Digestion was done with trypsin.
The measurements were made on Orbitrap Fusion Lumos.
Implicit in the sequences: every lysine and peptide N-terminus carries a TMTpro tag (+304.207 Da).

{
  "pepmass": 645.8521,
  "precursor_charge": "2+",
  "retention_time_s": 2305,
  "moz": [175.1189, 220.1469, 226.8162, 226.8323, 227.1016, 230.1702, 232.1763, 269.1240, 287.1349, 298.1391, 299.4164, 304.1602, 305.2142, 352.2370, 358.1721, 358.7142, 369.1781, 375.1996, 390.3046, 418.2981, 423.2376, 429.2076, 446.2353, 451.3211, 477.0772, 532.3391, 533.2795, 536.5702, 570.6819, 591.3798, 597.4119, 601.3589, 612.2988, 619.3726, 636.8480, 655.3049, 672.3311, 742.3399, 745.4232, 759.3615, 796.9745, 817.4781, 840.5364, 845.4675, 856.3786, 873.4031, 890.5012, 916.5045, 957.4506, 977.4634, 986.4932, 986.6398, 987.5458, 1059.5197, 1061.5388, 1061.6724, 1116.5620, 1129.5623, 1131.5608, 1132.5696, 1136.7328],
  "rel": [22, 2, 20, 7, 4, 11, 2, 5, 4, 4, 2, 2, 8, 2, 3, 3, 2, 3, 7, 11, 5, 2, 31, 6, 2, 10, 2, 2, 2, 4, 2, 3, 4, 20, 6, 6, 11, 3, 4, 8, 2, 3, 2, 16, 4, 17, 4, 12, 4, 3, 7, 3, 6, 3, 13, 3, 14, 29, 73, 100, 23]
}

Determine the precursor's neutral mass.
The expression (m/z − 1.00728) × 2 evaluates to 1289.690 Da.

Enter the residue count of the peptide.
A total of 9 residues.

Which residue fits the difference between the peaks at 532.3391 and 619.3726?
It works out to 87.0335, which fits serine (S) (residue mass 87.0320).

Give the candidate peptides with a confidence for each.
LNSPEAAER
Probability: 99%
Lower-ranked matches: n/a

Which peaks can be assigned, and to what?
m/z 446.2353: y4
m/z 175.1189: y1
m/z 619.3726: b3
m/z 873.4031: y8
m/z 845.4675: b5
m/z 916.5045: b6
m/z 418.2981: b1
m/z 672.3311: y6
m/z 532.3391: b2
m/z 759.3615: y7
m/z 305.2142: tag ion
m/z 390.3046: a1
m/z 987.5458: b7
m/z 636.8480: parent-H2O²⁺
m/z 655.3049: y6-NH3
m/z 591.3798: a3
m/z 287.1349: y2-NH3
m/z 856.3786: y8-NH3
m/z 298.1391: internal PEA
m/z 601.3589: b3-H2O
m/z 742.3399: y7-NH3
m/z 358.1721: y3-NH3
m/z 375.1996: y3
m/z 817.4781: a5
m/z 304.1602: y2
m/z 369.1781: internal PEAA
m/z 429.2076: y4-NH3

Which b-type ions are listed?
b1, b2, b3, b5, b6 and b7.